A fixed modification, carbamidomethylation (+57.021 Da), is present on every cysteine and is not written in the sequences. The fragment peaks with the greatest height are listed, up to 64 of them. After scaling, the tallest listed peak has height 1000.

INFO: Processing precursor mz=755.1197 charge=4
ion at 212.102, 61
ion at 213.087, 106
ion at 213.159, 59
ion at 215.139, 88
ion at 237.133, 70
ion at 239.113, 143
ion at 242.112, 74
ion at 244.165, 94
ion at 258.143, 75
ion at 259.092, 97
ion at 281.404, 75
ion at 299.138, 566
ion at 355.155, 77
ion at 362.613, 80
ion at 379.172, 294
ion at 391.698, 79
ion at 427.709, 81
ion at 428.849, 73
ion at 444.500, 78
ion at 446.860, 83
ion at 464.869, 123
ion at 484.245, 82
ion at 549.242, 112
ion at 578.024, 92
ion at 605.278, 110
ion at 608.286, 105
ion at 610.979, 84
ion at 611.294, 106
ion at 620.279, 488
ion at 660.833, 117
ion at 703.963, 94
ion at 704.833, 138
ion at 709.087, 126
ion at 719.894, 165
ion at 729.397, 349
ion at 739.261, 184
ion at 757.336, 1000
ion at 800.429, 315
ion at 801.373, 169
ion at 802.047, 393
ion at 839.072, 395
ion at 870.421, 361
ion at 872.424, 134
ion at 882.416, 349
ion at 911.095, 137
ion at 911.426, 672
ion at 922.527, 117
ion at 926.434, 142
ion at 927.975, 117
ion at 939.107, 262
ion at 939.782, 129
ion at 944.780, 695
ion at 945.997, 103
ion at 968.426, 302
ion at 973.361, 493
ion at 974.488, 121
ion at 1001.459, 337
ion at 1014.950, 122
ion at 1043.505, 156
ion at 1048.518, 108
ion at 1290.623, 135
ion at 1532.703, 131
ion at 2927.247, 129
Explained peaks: 549.242 (y4); 620.279 (y5 +A); 757.336 (y6 +H); 379.172 (y6^2); 870.421 (y7 +I); 1001.459 (y8 +M); 801.373 (y21^3); 839.072 (y22^3 +L); 911.095 (y24^3 +SE); 944.780 (y25^3 +T); 1290.623 (b24-NH3^2); 911.426 (y24^3+i)
Proposed peptide: ALTSELANARDESKKTANDMIHAENMR at M+1
Match probability: 90%
Formula: C122H206N40O45S2; From protein: Moesin (MSN, P26038); Protein's organism: Homo sapiens; Measured neutral mass: 3016.450 Da (M+1 peak); Residues whose order the peaks leave open: A1-L2, S4-E5, A7-D19, E24-R27

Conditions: Species: Homo sapiens. The study asks how the phosphatase POPX2 influences later stages of cancer metastasis, possibly through angiogenesis. The secretome of POPX2-knockdown and control MDA-MB-231 breast cancer cells was compared by SILAC quantitative proteomics, with three sample sets each split into fractions. Conditioned medium (secretome) from SILAC-labelled POPX2-knockdown and control MDA-MB-231 cells, mixed, fractionated into 10 fractions, digested and analysed by LC-MS/MS on a Q Exactive. The sample: strain: MDA-MB-231; material: conditioned medium (secretome); method: SILAC, Q Exactive. Enzyme: trypsin. Fragmentation by HCD.